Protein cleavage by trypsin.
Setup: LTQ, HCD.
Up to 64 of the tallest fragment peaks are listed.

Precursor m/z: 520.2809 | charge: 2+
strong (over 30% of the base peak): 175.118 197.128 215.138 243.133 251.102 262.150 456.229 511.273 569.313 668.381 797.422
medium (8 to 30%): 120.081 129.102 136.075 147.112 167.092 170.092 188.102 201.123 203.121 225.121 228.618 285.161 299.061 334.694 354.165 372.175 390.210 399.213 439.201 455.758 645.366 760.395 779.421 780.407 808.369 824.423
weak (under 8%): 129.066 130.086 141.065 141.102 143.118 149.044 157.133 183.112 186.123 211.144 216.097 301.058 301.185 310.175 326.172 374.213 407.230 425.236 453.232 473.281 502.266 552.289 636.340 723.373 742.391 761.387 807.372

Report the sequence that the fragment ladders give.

Charge 2+ and m/z 520.2809 put the neutral mass of the precursor at 1038.547 Da.

Reading the y ions from the C-terminus, with water plus a proton (19.018) as the start:
y1 175.118: +156.100 = R
y2 262.150: +87.032 = S
y3 456.229: +194.079 = H(+57.02)
y4 569.313: +113.084 = L/I
y5 668.381: +99.068 = V
y6 797.422: +129.041 = E
Going from the last y ion to the whole peptide (MH+): 242.13 = a gap that may be E + L/I, or K + N (this step gives no order)

Take a proton (1.007) as the start and read the b series from the N-terminus:
b2 243.133: +242.126 = a gap that may be E + L/I, or K + N (this step gives no order)
b3 372.175: +129.042 = E

Reading, N- to C-terminus: (242.126 Da)EVLH[+57.0215]SR (unresolved stretches are given as masses). Read L as L or I.

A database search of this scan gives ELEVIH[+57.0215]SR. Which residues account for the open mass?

242.126 = EL (calculated 242.127)
The whole peptide comes to 1038.546 Da, against 1038.547 measured.

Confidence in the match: 90%
Assignments:
* 175.118 = y1 +R
* 262.150 = y2 +S
* 456.229 = y3 +H[+57.0215]
* 569.313 = y4 +I
* 285.161 = y4(2+)
* 668.381 = y5 +V
* 334.694 = y5(2+)
* 797.422 = y6 +E
* 399.213 = y6(2+)
* 455.758 = y7(2+) +L
* 243.133 = b2 +EL
* 372.175 = b3 +E
* 439.201 = y3-NH3
* 552.289 = y4-NH3
* 390.210 = y6-H2O(2+)
* 225.121 = b2-H2O
* 354.165 = b3-H2O
* 453.232 = b4-H2O
* 760.395 = b6-H2O
* 215.138 = a2
* 511.273 = prec-H2O(2+)